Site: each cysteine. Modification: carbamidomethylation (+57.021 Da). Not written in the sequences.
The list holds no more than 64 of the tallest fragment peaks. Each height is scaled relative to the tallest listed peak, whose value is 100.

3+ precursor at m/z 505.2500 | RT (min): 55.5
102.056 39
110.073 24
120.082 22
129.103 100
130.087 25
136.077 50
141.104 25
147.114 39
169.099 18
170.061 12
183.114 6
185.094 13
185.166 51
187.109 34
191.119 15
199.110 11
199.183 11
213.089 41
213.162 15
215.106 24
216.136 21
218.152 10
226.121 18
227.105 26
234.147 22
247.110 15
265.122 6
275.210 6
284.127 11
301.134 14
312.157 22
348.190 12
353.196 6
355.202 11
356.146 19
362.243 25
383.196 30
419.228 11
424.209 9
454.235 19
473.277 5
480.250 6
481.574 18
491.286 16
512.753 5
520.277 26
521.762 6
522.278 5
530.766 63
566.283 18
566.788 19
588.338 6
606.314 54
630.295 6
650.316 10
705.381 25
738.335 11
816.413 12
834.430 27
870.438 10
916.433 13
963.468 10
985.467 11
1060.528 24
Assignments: y1 +K (147.114), y2 +K (275.210), y3 +S (362.243), y4 +E (491.286), y5 +D (606.314), y6 +V (705.381), y6(2+) (353.196), y7 +E (834.430), y8 +E (963.468), y9 +P (1060.528), y9(2+) (530.766), y10(2+) +A (566.283), y13(3+) +PDV (481.574), b2 +AP (169.099), b3 +D (284.127), b4 +V (383.196), b5 +A (454.235), y1-H2O (129.103), y1-NH3 (130.087), y4-H2O (473.277), y7-H2O (816.413), y9-H2O(2+) (521.762), a2 (141.104), a4 (355.202), PDV internal (312.157), PEE internal (356.146), PDVAP internal (480.250), imm(E) (102.056), y10(2+)+i (566.788)
Interpretation: APDVAPEEVDESKK
Confidence: 0.90
Modified residues: none
Elemental formula: C64H104N16O26
Backbone bonds with an ion: 13 of 13
Source protein: Neurabin-2 (PPP1R9B, Q96SB3)
Neutral mass: 1512.728 Da
Stretches of unproven order: none

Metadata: This sample is of Homo sapiens origin. Sample conditions: material: cell line. The peptides come from proteins digested with trypsin. Fragmentation method: HCD.